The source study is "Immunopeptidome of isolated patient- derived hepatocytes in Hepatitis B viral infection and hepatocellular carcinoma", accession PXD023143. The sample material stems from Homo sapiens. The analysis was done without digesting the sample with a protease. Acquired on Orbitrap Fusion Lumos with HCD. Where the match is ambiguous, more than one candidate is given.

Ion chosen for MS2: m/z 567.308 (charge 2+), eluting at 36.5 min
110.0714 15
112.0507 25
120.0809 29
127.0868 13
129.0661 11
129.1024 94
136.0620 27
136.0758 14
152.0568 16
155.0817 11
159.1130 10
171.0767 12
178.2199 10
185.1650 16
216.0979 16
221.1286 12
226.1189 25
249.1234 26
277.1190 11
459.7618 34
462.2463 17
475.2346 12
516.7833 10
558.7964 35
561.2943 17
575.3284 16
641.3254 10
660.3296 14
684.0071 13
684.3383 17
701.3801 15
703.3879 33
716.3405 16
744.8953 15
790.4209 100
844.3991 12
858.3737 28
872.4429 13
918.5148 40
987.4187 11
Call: TNKSQIRTW
Match confidence: near certain, 99%
Modifications: none
Calculated mass: 1132.5989 Da
Intensity explained: 35%
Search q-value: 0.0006
Measured neutral mass: 1132.601 Da
What each peak is: 790.4209 is y6, 918.5148 is y7, 558.7964 is p-NH3^2, 459.7618 is y7^2, 703.3879 is y5, 462.2463 is y3, 216.0979 is b2, 575.3284 is y4, 516.7833 is y8^2